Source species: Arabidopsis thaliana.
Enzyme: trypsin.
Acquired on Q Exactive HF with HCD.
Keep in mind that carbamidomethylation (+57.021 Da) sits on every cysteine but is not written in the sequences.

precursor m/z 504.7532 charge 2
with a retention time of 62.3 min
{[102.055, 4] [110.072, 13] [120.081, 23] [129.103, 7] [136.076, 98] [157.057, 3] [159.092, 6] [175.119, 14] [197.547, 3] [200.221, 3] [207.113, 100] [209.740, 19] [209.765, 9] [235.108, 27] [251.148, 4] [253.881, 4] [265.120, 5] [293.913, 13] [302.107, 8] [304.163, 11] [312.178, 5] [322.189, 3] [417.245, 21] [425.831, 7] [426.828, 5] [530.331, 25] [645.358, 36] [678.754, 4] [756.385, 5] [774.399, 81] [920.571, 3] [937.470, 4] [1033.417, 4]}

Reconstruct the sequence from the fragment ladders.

A precursor at m/z 504.7532 with charge 2+ means a neutral mass of 1007.492 Da.

y series, C-terminal residue first, counted from water plus a proton (19.018):
y1 175.119: +156.101 = R
y2 304.163: +129.044 = E
y3 417.245: +113.082 = L/I
y4 530.331: +113.086 = L/I
y5 645.358: +115.027 = D
y6 774.399: +129.041 = E
y7 937.470: +163.071 = Y
Beyond the last y ion, up to the whole peptide (MH+): 71.03 = A

The matching sequence is AYEDLLER, which has a calculated mass of 1007.492 Da. The mass differences alone cannot distinguish L from I.

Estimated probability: 0.99
Peak labels:
mz,ion
175.119,y_1
304.163,y_2
417.245,y_3
530.331,y_4
645.358,y_5
774.399,y_6
937.470,y_7
235.108,b_2
756.385,y_6-H2O
207.113,a_2
102.055,imm E
136.076,imm Y